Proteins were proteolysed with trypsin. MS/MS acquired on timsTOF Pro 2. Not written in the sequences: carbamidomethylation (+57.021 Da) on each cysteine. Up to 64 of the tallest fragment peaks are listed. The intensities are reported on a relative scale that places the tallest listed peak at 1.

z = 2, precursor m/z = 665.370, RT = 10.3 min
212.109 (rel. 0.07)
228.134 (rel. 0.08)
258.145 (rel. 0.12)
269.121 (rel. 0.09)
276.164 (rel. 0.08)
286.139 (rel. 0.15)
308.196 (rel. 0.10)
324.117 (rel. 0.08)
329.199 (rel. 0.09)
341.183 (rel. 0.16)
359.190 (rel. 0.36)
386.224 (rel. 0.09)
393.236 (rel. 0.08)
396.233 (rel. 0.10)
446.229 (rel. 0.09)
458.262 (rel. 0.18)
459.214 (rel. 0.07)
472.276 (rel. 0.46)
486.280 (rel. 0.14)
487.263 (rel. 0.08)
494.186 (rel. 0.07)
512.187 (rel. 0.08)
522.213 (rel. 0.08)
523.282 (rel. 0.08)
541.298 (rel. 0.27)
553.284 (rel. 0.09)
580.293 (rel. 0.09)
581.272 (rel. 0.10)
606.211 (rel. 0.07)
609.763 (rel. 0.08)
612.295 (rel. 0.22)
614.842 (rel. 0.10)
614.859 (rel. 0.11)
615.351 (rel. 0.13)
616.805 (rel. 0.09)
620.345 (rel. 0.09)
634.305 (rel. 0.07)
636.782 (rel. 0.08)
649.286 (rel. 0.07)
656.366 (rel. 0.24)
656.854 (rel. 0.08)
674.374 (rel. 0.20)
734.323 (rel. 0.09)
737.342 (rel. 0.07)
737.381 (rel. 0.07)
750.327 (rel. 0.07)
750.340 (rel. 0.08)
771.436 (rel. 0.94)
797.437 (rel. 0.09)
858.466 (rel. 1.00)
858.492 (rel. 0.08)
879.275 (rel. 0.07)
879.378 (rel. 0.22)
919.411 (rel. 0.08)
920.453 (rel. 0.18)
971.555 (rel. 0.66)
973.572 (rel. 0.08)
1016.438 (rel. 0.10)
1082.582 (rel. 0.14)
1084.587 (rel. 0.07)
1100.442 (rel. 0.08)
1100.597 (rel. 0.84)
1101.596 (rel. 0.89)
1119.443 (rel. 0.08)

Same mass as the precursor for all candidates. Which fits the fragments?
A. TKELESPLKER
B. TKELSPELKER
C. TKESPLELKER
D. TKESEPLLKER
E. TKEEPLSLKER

B, TKELSPELKER.

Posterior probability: 99%
Peak assignments:
| m/z | ion |
|---|---|
| 858.47 | y7+ |
| 771.44 | y6+ |
| 1101.60 | y9+ isotope |
| 1100.60 | y9+ |
| 971.56 | y8+ |
| 472.28 | b4+ |
| 359.19 | b3+ |
| 541.30 | b5-H2O+ |
| 656.37 | b6+ |
| 674.37 | y5+ |
| 458.26 | int. KELS |
| 341.18 | b3-H2O+ |
| 1082.58 | y9-H2O+ |
| 486.28 | y8++ |
| 258.15 | int. KE |
| 614.84 | y10++ |
| 386.22 | y6++ |
| 656.85 | p-NH3++ |